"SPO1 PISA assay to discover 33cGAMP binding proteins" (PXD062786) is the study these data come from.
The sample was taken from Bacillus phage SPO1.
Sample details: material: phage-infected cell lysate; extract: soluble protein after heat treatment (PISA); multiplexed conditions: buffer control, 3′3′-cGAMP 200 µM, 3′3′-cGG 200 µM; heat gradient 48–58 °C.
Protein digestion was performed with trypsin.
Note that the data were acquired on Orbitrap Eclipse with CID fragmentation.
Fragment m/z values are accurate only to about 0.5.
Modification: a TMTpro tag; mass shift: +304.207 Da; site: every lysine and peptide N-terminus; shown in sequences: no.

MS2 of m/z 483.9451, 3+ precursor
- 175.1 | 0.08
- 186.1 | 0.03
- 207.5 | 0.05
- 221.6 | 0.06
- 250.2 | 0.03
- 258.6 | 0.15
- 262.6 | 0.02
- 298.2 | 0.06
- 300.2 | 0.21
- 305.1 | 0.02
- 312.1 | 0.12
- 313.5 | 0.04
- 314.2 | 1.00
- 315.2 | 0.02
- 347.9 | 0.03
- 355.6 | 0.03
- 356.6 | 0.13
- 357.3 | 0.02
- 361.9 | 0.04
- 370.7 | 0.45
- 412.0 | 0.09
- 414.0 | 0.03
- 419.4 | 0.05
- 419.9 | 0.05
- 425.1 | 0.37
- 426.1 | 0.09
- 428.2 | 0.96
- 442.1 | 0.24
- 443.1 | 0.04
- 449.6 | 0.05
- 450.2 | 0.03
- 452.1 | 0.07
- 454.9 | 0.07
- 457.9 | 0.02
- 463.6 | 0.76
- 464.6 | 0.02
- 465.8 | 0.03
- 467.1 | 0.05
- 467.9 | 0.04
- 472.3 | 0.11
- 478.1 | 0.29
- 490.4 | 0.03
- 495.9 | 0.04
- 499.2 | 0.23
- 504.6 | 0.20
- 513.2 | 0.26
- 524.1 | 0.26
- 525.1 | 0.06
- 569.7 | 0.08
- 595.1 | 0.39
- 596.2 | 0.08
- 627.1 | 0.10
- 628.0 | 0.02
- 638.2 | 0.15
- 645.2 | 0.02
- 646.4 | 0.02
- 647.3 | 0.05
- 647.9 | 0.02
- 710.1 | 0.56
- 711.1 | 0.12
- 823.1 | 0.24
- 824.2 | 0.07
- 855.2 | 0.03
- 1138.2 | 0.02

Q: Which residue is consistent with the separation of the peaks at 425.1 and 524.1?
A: That is a gap of 99.0, so it matches valine (V) (residue mass 99.1).

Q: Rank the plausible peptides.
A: HGQLDAVIHR, probability 0.99

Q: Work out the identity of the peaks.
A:
mz,ion
175.1,y1
221.6,b1++
250.2,b2++
298.2,y5++
312.1,y2
314.2,b3++
355.6,y6++
370.7,b4++
412.0,y7++
414.0,a1
425.1,y3
426.1,y3 M+1
428.2,b5++
442.1,b1
443.1,b1 M+1
463.6,b6++
478.1,precursor-H2O+++
499.2,b2
513.2,b7++
524.1,y4
525.1,y4 M+1
569.7,b8++
595.1,y5
596.2,y5 M+1
627.1,b3
628.0,b3 M+1
638.2,b9++
710.1,y6
711.1,y6 M+1
823.1,y7
824.2,y7 M+1
855.2,b5